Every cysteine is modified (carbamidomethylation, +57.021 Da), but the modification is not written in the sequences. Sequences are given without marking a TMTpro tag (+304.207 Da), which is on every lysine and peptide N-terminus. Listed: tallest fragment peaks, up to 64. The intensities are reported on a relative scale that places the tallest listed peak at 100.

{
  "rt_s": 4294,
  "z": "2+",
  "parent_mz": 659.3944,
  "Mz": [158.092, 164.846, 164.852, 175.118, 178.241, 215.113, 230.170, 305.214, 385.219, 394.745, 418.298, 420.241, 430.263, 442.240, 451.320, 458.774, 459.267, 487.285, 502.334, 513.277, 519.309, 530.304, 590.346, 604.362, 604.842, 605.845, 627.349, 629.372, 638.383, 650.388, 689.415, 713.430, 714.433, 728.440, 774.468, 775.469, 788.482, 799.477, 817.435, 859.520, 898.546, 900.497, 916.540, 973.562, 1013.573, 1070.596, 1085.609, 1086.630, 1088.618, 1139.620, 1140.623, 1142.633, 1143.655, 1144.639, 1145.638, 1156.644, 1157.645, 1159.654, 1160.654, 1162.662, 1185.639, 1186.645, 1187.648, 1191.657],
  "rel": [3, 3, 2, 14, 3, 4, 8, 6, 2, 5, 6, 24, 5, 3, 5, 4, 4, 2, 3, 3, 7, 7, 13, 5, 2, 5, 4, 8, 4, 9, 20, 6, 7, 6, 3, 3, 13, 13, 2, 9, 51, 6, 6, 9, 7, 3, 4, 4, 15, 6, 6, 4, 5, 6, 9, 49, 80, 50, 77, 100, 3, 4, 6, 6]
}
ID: DVAVVAGGLGR, 99%
PTMs: only the fixed ones
Chemical formula: C51[13C]7H101N15[15N]2O17
Calculated mass: 1316.7737 Da
Precursor mass error: +0.4 ppm
Bond coverage: 9 of 10
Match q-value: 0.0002
Protein: V-type proton ATPase subunit S1 (ATP6AP1, Q15904)
Location: 232-242
Taxon: Homo sapiens
Neutral mass: 1316.774 Da
Stretches of unproven order: L9-G10
Peak annotations:
158.092: y1-NH3
175.118: y1
215.113: y2-NH3
305.214: intact tag
385.219: y4-NH3
420.241: b1
442.240: y5-NH3
459.267: y5
513.277: y6-NH3
519.309: b2
530.304: y6
590.346: b3
629.372: y7
650.388: prec-H2O(2+)
689.415: b4
728.440: y8
788.482: b5
799.477: y9
859.520: b6
898.546: y10
916.540: b7
973.562: b8

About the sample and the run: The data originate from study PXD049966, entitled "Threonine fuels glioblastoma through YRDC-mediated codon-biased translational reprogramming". The sample under study is from Homo sapiens. Experimental condition: strain: GSC456; material: glioblastoma stem cells; health: glioblastoma; fraction: 04. Proteolysis: trypsin. Acquisition details: instrument Orbitrap Fusion Lumos, fragmentation HCD.